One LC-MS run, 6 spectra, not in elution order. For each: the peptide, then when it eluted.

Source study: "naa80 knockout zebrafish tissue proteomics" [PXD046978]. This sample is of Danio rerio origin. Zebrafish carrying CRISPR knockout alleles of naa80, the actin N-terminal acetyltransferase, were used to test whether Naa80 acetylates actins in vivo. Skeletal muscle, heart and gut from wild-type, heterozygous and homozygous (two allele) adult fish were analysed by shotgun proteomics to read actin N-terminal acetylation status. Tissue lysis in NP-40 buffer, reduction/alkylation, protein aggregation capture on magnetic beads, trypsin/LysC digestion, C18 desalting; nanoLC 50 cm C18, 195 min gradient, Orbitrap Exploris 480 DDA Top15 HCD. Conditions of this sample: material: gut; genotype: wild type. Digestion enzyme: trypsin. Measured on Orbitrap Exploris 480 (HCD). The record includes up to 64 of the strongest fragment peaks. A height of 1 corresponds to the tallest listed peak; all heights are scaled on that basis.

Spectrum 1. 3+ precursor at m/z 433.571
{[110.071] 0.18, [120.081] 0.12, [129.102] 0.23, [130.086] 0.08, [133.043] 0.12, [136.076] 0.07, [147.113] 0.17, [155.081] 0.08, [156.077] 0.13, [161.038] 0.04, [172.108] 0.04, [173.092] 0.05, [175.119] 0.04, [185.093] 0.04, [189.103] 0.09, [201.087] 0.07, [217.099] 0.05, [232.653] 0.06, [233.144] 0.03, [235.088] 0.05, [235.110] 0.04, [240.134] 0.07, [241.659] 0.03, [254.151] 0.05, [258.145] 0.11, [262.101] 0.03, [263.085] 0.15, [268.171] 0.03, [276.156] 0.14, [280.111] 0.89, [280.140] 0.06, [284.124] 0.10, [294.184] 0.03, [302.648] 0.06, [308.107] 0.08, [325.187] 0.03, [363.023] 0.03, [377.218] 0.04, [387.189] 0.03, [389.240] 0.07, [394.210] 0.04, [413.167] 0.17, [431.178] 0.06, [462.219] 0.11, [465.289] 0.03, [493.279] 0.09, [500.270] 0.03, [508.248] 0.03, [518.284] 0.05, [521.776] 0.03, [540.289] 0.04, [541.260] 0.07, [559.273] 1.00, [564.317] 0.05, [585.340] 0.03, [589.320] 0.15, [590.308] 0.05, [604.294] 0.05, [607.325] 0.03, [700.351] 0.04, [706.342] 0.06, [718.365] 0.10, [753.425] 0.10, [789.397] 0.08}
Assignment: QKPGVAEAELEK
Confidence: 99%
Labelled peaks:
{[110.071] 0.18 = unassigned, [120.081] 0.12 = b2-H2O++, [129.102] 0.23 = y1-H2O, [130.086] 0.08 = y1-NH3, [133.043] 0.12 = unassigned, [136.076] 0.07 = unassigned, [147.113] 0.17 = y1, [155.081] 0.08 = unassigned, [156.077] 0.13 = unassigned, [161.038] 0.04 = unassigned, [172.108] 0.04 = unassigned, [173.092] 0.05 = unassigned, [175.119] 0.04 = unassigned, [185.093] 0.04 = unassigned, [189.103] 0.09 = unassigned, [201.087] 0.07 = unassigned, [217.099] 0.05 = unassigned, [232.653] 0.06 = unassigned, [233.144] 0.03 = unassigned, [235.088] 0.05 = unassigned, [235.110] 0.04 = unassigned, [240.134] 0.07 = b2-NH3, [241.659] 0.03 = unassigned, [254.151] 0.05 = PGV internal, [258.145] 0.11 = y2-H2O, [262.101] 0.03 = unassigned, [263.085] 0.15 = unassigned, [268.171] 0.03 = unassigned, [276.156] 0.14 = y2, [280.111] 0.89 = unassigned, [280.140] 0.06 = unassigned, [284.124] 0.10 = unassigned, [294.184] 0.03 = unassigned, [302.648] 0.06 = unassigned, [308.107] 0.08 = unassigned, [325.187] 0.03 = PGVA internal, [363.023] 0.03 = unassigned, [377.218] 0.04 = unassigned, [387.189] 0.03 = unassigned, [389.240] 0.07 = y3, [394.210] 0.04 = b4-NH3, [413.167] 0.17 = unassigned, [431.178] 0.06 = unassigned, [462.219] 0.11 = unassigned, [465.289] 0.03 = unassigned, [493.279] 0.09 = b5-NH3, [500.270] 0.03 = y4-H2O, [508.248] 0.03 = unassigned, [518.284] 0.05 = y4, [521.776] 0.03 = y10++, [540.289] 0.04 = unassigned, [541.260] 0.07 = unassigned, [559.273] 1.00 = unassigned, [564.317] 0.05 = b6-NH3, [585.340] 0.03 = unassigned, [589.320] 0.15 = y5, [590.308] 0.05 = unassigned, [604.294] 0.05 = unassigned, [607.325] 0.03 = unassigned, [700.351] 0.04 = y6-H2O, [706.342] 0.06 = unassigned, [718.365] 0.10 = y6, [753.425] 0.10 = unassigned, [789.397] 0.08 = y7}
Elution time: 27.5 minutes

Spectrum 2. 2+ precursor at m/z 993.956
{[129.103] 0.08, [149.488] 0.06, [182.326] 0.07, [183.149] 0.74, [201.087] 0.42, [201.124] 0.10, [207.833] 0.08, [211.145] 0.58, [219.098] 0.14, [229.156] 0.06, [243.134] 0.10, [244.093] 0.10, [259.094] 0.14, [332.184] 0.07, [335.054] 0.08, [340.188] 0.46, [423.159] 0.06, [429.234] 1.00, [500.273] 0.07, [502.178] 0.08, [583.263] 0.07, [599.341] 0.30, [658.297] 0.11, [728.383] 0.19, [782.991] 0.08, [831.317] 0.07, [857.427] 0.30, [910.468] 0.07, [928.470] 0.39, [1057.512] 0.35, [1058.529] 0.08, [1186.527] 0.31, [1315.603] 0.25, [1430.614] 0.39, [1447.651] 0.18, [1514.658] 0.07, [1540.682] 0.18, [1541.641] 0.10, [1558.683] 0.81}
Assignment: KIEEVEEAEEEDQPIEA
Confidence: 99%
Labelled peaks:
{[129.103] 0.08 = unassigned, [149.488] 0.06 = unassigned, [182.326] 0.07 = unassigned, [183.149] 0.74 = PI-CO internal, [201.087] 0.42 = y2-H2O, [201.124] 0.10 = unassigned, [207.833] 0.08 = unassigned, [211.145] 0.58 = PI internal, [219.098] 0.14 = y2, [229.156] 0.06 = unassigned, [243.134] 0.10 = IE internal, [244.093] 0.10 = DQ internal, [259.094] 0.14 = EE internal, [332.184] 0.07 = y3, [335.054] 0.08 = unassigned, [340.188] 0.46 = PIE internal, [423.159] 0.06 = unassigned, [429.234] 1.00 = y4, [500.273] 0.07 = b4, [502.178] 0.08 = EEDQ internal, [583.263] 0.07 = unassigned, [599.341] 0.30 = b5, [658.297] 0.11 = b11++, [728.383] 0.19 = b6, [782.991] 0.08 = unassigned, [831.317] 0.07 = unassigned, [857.427] 0.30 = b7, [910.468] 0.07 = b8-H2O, [928.470] 0.39 = b8, [1057.512] 0.35 = b9, [1058.529] 0.08 = unassigned, [1186.527] 0.31 = b10, [1315.603] 0.25 = b11, [1430.614] 0.39 = b12, [1447.651] 0.18 = unassigned, [1514.658] 0.07 = unassigned, [1540.682] 0.18 = b13-H2O, [1541.641] 0.10 = b13-NH3, [1558.683] 0.81 = b13}
Elution time: 67.8 minutes

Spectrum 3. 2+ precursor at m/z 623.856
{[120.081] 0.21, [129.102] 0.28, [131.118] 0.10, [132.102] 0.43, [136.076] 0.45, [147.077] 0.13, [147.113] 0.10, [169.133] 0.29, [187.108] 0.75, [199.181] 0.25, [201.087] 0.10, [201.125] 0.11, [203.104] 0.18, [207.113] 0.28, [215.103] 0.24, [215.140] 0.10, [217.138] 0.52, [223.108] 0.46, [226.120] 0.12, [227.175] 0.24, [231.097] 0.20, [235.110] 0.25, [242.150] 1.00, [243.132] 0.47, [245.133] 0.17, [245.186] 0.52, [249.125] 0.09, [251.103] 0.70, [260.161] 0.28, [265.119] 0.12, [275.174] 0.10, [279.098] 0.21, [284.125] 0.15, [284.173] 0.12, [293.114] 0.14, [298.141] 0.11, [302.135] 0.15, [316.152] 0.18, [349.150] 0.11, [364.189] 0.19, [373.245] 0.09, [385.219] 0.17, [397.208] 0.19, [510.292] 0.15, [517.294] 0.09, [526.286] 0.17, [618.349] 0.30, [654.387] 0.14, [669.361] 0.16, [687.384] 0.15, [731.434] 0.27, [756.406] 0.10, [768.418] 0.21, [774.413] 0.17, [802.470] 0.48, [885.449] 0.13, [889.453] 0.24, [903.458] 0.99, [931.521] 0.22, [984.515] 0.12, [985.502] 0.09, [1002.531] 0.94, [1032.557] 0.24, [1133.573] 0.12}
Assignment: AYNKPISEVLI
Confidence: 99%
Labelled peaks:
{[120.081] 0.21 = unassigned, [129.102] 0.28 = unassigned, [131.118] 0.10 = unassigned, [132.102] 0.43 = y1, [136.076] 0.45 = Imm-Y, [147.077] 0.13 = unassigned, [147.113] 0.10 = unassigned, [169.133] 0.29 = unassigned, [187.108] 0.75 = unassigned, [199.181] 0.25 = unassigned, [201.087] 0.10 = unassigned, [201.125] 0.11 = unassigned, [203.104] 0.18 = unassigned, [207.113] 0.28 = a2, [215.103] 0.24 = unassigned, [215.140] 0.10 = unassigned, [217.138] 0.52 = unassigned, [223.108] 0.46 = unassigned, [226.120] 0.12 = unassigned, [227.175] 0.24 = y2-H2O, [231.097] 0.20 = unassigned, [235.110] 0.25 = b2, [242.150] 1.00 = unassigned, [243.132] 0.47 = unassigned, [245.133] 0.17 = unassigned, [245.186] 0.52 = y2, [249.125] 0.09 = unassigned, [251.103] 0.70 = unassigned, [260.161] 0.28 = unassigned, [265.119] 0.12 = unassigned, [275.174] 0.10 = unassigned, [279.098] 0.21 = unassigned, [284.125] 0.15 = unassigned, [284.173] 0.12 = unassigned, [293.114] 0.14 = unassigned, [298.141] 0.11 = SEV-H2O internal, [302.135] 0.15 = unassigned, [316.152] 0.18 = SEV internal, [349.150] 0.11 = b3, [364.189] 0.19 = unassigned, [373.245] 0.09 = unassigned, [385.219] 0.17 = unassigned, [397.208] 0.19 = unassigned, [510.292] 0.15 = unassigned, [517.294] 0.09 = unassigned, [526.286] 0.17 = PISEV internal, [618.349] 0.30 = unassigned, [654.387] 0.14 = unassigned, [669.361] 0.16 = unassigned, [687.384] 0.15 = b6, [731.434] 0.27 = unassigned, [756.406] 0.10 = b7-H2O, [768.418] 0.21 = unassigned, [774.413] 0.17 = b7, [802.470] 0.48 = unassigned, [885.449] 0.13 = b8-H2O, [889.453] 0.24 = unassigned, [903.458] 0.99 = b8, [931.521] 0.22 = unassigned, [984.515] 0.12 = b9-H2O, [985.502] 0.09 = b9-NH3, [1002.531] 0.94 = b9, [1032.557] 0.24 = unassigned, [1133.573] 0.12 = unassigned}
Elution time: 86.5 minutes

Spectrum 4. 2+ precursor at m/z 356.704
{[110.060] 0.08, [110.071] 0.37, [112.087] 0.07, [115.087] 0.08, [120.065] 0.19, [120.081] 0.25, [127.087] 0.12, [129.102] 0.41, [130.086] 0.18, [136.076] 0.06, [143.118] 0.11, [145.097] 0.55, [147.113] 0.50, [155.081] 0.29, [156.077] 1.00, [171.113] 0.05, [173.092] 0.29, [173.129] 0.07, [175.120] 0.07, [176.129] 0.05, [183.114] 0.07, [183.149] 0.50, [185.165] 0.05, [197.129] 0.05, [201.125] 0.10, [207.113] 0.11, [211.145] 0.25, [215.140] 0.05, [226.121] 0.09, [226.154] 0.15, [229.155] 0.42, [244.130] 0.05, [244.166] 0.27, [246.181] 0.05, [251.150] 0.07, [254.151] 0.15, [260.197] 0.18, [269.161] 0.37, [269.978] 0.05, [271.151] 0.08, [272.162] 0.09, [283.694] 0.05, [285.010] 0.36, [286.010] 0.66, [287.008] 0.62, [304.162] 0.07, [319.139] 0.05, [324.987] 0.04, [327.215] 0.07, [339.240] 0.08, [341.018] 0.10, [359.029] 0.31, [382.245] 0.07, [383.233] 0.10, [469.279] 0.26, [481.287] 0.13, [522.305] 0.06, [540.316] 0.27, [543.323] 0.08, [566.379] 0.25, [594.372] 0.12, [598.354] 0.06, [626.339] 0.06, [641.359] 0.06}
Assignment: ATASILH
Confidence: 99%
Labelled peaks:
{[110.060] 0.08 = unassigned, [110.071] 0.37 = Imm-H, [112.087] 0.07 = unassigned, [115.087] 0.08 = unassigned, [120.065] 0.19 = unassigned, [120.081] 0.25 = unassigned, [127.087] 0.12 = unassigned, [129.102] 0.41 = unassigned, [130.086] 0.18 = unassigned, [136.076] 0.06 = unassigned, [143.118] 0.11 = unassigned, [145.097] 0.55 = a2, [147.113] 0.50 = unassigned, [155.081] 0.29 = b2-H2O, [156.077] 1.00 = y1, [171.113] 0.05 = unassigned, [173.092] 0.29 = b2, [173.129] 0.07 = unassigned, [175.120] 0.07 = unassigned, [176.129] 0.05 = unassigned, [183.114] 0.07 = unassigned, [183.149] 0.50 = unassigned, [185.165] 0.05 = unassigned, [197.129] 0.05 = unassigned, [201.125] 0.10 = unassigned, [207.113] 0.11 = unassigned, [211.145] 0.25 = unassigned, [215.140] 0.05 = unassigned, [226.121] 0.09 = b3-H2O, [226.154] 0.15 = unassigned, [229.155] 0.42 = unassigned, [244.130] 0.05 = b3, [244.166] 0.27 = unassigned, [246.181] 0.05 = unassigned, [251.150] 0.07 = y2-H2O, [254.151] 0.15 = ASI-H2O internal, [260.197] 0.18 = unassigned, [269.161] 0.37 = y2, [269.978] 0.05 = unassigned, [271.151] 0.08 = unassigned, [272.162] 0.09 = ASI internal, [283.694] 0.05 = unassigned, [285.010] 0.36 = unassigned, [286.010] 0.66 = unassigned, [287.008] 0.62 = unassigned, [304.162] 0.07 = unassigned, [319.139] 0.05 = unassigned, [324.987] 0.04 = unassigned, [327.215] 0.07 = unassigned, [339.240] 0.08 = unassigned, [341.018] 0.10 = unassigned, [359.029] 0.31 = unassigned, [382.245] 0.07 = y3, [383.233] 0.10 = unassigned, [469.279] 0.26 = y4, [481.287] 0.13 = unassigned, [522.305] 0.06 = y5-H2O, [540.316] 0.27 = y5, [543.323] 0.08 = unassigned, [566.379] 0.25 = unassigned, [594.372] 0.12 = unassigned, [598.354] 0.06 = unassigned, [626.339] 0.06 = unassigned, [641.359] 0.06 = y6}
Elution time: 31.8 minutes

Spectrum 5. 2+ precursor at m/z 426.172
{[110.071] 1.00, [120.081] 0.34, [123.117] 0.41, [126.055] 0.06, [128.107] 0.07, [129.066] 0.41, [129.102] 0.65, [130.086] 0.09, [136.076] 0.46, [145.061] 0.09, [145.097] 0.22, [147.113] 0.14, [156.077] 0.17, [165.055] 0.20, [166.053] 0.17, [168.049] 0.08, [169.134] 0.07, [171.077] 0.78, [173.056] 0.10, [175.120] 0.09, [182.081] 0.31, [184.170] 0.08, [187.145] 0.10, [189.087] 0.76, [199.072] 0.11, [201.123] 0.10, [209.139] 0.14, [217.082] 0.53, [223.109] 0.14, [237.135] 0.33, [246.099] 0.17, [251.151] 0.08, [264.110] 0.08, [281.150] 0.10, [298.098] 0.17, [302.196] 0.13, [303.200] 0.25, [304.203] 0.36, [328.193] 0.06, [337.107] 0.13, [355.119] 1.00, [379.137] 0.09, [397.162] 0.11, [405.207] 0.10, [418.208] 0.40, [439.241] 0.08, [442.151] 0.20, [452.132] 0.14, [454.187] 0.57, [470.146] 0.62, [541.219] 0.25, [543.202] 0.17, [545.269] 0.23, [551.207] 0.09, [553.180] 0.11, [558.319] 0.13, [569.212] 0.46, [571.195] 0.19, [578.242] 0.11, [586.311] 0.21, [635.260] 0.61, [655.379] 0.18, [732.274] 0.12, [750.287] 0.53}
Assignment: TDGC[+57.0215]HVY
Confidence: 99%
Labelled peaks:
{[110.071] 1.00 = Imm-H, [120.081] 0.34 = unassigned, [123.117] 0.41 = unassigned, [126.055] 0.06 = unassigned, [128.107] 0.07 = unassigned, [129.066] 0.41 = unassigned, [129.102] 0.65 = unassigned, [130.086] 0.09 = unassigned, [136.076] 0.46 = Imm-Y, [145.061] 0.09 = unassigned, [145.097] 0.22 = unassigned, [147.113] 0.14 = unassigned, [156.077] 0.17 = unassigned, [165.055] 0.20 = unassigned, [166.053] 0.17 = unassigned, [168.049] 0.08 = unassigned, [169.134] 0.07 = unassigned, [171.077] 0.78 = unassigned, [173.056] 0.10 = unassigned, [175.120] 0.09 = unassigned, [182.081] 0.31 = y1, [184.170] 0.08 = unassigned, [187.145] 0.10 = unassigned, [189.087] 0.76 = a2, [199.072] 0.11 = b2-H2O, [201.123] 0.10 = unassigned, [209.139] 0.14 = unassigned, [217.082] 0.53 = b2, [223.109] 0.14 = unassigned, [237.135] 0.33 = unassigned, [246.099] 0.17 = unassigned, [251.151] 0.08 = unassigned, [264.110] 0.08 = unassigned, [281.150] 0.10 = y2, [298.098] 0.17 = unassigned, [302.196] 0.13 = unassigned, [303.200] 0.25 = unassigned, [304.203] 0.36 = unassigned, [328.193] 0.06 = unassigned, [337.107] 0.13 = unassigned, [355.119] 1.00 = GC[+57.0215]H internal, [379.137] 0.09 = unassigned, [397.162] 0.11 = unassigned, [405.207] 0.10 = unassigned, [418.208] 0.40 = y3, [439.241] 0.08 = unassigned, [442.151] 0.20 = unassigned, [452.132] 0.14 = unassigned, [454.187] 0.57 = GC[+57.0215]HV internal, [470.146] 0.62 = DGC[+57.0215]H internal, [541.219] 0.25 = unassigned, [543.202] 0.17 = a5, [545.269] 0.23 = unassigned, [551.207] 0.09 = unassigned, [553.180] 0.11 = b5-H2O, [558.319] 0.13 = unassigned, [569.212] 0.46 = unassigned, [571.195] 0.19 = b5, [578.242] 0.11 = y4, [586.311] 0.21 = unassigned, [635.260] 0.61 = y5, [655.379] 0.18 = unassigned, [732.274] 0.12 = y6-H2O, [750.287] 0.53 = y6}
Elution time: 25.3 minutes

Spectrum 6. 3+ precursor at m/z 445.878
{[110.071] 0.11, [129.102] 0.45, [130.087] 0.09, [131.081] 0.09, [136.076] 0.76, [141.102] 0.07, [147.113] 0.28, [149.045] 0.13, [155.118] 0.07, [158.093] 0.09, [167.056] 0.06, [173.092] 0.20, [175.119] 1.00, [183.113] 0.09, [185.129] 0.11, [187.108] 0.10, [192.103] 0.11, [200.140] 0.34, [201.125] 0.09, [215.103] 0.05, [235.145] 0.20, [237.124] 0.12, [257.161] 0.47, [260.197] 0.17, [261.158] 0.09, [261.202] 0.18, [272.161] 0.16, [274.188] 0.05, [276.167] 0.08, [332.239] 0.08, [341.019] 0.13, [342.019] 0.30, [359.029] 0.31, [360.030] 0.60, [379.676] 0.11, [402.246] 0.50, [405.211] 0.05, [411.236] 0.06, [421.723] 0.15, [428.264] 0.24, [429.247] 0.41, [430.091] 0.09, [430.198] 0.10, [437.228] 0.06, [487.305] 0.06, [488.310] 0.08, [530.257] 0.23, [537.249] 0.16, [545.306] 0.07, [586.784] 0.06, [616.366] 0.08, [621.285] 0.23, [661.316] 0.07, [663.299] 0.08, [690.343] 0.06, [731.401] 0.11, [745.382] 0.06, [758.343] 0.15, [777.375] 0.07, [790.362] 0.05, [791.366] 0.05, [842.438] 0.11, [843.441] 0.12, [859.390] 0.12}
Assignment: YVDVTHSEETR
Confidence: 99%
Labelled peaks:
{[110.071] 0.11 = Imm-H, [129.102] 0.45 = unassigned, [130.087] 0.09 = unassigned, [131.081] 0.09 = unassigned, [136.076] 0.76 = Imm-Y, [141.102] 0.07 = unassigned, [147.113] 0.28 = unassigned, [149.045] 0.13 = unassigned, [155.118] 0.07 = unassigned, [158.093] 0.09 = y1-NH3, [167.056] 0.06 = unassigned, [173.092] 0.20 = unassigned, [175.119] 1.00 = y1, [183.113] 0.09 = unassigned, [185.129] 0.11 = unassigned, [187.108] 0.10 = unassigned, [192.103] 0.11 = unassigned, [200.140] 0.34 = unassigned, [201.125] 0.09 = unassigned, [215.103] 0.05 = unassigned, [235.145] 0.20 = a2, [237.124] 0.12 = unassigned, [257.161] 0.47 = unassigned, [260.197] 0.17 = unassigned, [261.158] 0.09 = unassigned, [261.202] 0.18 = unassigned, [272.161] 0.16 = unassigned, [274.188] 0.05 = unassigned, [276.167] 0.08 = y2, [332.239] 0.08 = unassigned, [341.019] 0.13 = unassigned, [342.019] 0.30 = unassigned, [359.029] 0.31 = unassigned, [360.030] 0.60 = unassigned, [379.676] 0.11 = y6++, [402.246] 0.50 = unassigned, [405.211] 0.05 = y3, [411.236] 0.06 = unassigned, [421.723] 0.15 = unassigned, [428.264] 0.24 = unassigned, [429.247] 0.41 = unassigned, [430.091] 0.09 = unassigned, [430.198] 0.10 = y7++, [437.228] 0.06 = unassigned, [487.305] 0.06 = unassigned, [488.310] 0.08 = unassigned, [530.257] 0.23 = unassigned, [537.249] 0.16 = y9++, [545.306] 0.07 = unassigned, [586.784] 0.06 = y10++, [616.366] 0.08 = unassigned, [621.285] 0.23 = y5, [661.316] 0.07 = unassigned, [663.299] 0.08 = unassigned, [690.343] 0.06 = unassigned, [731.401] 0.11 = unassigned, [745.382] 0.06 = unassigned, [758.343] 0.15 = y6, [777.375] 0.07 = unassigned, [790.362] 0.05 = unassigned, [791.366] 0.05 = unassigned, [842.438] 0.11 = unassigned, [843.441] 0.12 = unassigned, [859.390] 0.12 = y7}
Elution time: 25.8 minutes